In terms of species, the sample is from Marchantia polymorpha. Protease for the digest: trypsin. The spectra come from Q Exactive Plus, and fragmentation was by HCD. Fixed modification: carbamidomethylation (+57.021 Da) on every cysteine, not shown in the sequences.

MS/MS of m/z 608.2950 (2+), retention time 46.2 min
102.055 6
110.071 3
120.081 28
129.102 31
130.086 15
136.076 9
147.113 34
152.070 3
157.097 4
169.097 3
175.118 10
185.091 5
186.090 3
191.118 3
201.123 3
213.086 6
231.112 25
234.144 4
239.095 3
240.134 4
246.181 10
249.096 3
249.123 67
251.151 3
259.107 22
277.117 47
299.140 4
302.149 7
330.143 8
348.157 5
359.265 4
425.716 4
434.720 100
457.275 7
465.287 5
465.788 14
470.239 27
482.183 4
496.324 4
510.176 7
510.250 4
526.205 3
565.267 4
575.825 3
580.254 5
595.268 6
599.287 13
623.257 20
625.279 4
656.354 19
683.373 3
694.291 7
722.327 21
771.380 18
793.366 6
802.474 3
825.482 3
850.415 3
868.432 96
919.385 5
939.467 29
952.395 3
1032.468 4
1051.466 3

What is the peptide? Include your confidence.
EFAPDCHLVK [99%]

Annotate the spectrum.
- 102.055: a(1)
- 110.071: Imm-H
- 120.081: Imm-F
- 129.102: y(1)-H2O
- 130.086: y(1)-NH3
- 147.113: y(1)
- 169.097: internal-AP
- 185.091: internal-PD-CO
- 213.086: internal-PD
- 246.181: y(2)
- 249.123: a(2)
- 251.151: internal-HL
- 259.107: b(2)-H2O
- 277.117: b(2)
- 330.143: b(3)-H2O
- 348.157: b(3)
- 359.265: y(3)
- 425.716: y(7)-H2O++
- 434.720: y(7)++
- 470.239: y(8)++
- 496.324: y(4)
- 510.176: internal-PDCH
- 510.250: internal-CHLV
- 526.205: internal-DCHL
- 599.287: precursor-H2O++
- 623.257: internal-PDCHL
- 656.354: y(5)
- 722.327: internal-PDCHLV
- 771.380: y(6)
- 850.415: y(7)-H2O
- 868.432: y(7)
- 939.467: y(8)
- 952.395: b(8)-H2O
- 1051.466: b(9)-H2O

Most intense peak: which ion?
Ion y(7)++ is the peak at m/z 434.720: the last 7 residues (PDCHLVK), charge 2+.

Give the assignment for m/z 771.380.
Ion: y(6). m/z: 771.380. Corresponds to the last 6 residues (DCHLVK), charge 1+.

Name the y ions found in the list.
y1, y2, y3, y4, y5, y6, y7 and y8.

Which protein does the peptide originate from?
NAD-dependent epimerase/dehydratase domain-containing protein (AXG93_1757s1090, A0A176WNV3), residues 227 to 236.